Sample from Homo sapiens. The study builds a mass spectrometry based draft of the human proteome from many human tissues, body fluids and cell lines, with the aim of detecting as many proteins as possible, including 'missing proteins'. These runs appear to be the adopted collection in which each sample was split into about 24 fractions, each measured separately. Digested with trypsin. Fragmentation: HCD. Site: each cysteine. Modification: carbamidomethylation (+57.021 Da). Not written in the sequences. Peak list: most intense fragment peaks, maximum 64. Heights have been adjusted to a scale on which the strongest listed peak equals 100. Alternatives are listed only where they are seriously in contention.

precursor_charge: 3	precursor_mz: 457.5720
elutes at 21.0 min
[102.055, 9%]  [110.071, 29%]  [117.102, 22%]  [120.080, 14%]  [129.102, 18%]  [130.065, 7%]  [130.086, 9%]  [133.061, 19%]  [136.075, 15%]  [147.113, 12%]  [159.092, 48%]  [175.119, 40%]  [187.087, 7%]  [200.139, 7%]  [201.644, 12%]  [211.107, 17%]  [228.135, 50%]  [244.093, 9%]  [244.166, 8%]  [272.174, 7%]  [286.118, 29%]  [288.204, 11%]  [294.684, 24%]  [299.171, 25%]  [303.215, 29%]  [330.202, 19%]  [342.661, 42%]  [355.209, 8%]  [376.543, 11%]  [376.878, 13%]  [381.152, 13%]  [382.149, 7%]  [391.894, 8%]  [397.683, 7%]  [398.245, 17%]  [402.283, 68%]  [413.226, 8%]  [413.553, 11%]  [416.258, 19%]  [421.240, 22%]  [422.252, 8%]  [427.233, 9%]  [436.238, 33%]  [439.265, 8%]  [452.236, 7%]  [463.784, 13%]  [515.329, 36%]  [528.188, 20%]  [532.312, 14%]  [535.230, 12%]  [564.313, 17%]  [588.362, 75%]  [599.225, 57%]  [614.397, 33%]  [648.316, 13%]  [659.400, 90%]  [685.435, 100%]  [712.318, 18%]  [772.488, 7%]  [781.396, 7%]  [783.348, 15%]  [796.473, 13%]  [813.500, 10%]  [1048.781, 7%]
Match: DQHM[+15.9949]AIAWVKR
Match confidence: 0.99
Mods: oxidation on M4
Formula: C60H95N19O16S
Error: +1.2 ppm
Measured neutral mass: 1369.694 Da
Residues the ladder does not order: D1-Q2
Marked peaks: 175.119 [y1], 303.215 [y2], 402.283 [y3], 201.644 [y3++], 588.362 [y4], 294.684 [y4++], 659.400 [y5], 330.202 [y5++], 772.488 [y6], 564.313 [y9++], 376.543 [y9+++], 244.093 [b2], 381.152 [b3], 528.188 [b4], 599.225 [b5], 712.318 [b6], 783.348 [b7], 532.312 [y9-CH4SO++], 535.230 [b5-CH4SO], 648.316 [b6-CH4SO], 436.238 [precursor-CH4SO+++], 110.071 [imm H], 159.092 [imm W], 376.878 [y9+++ iso1]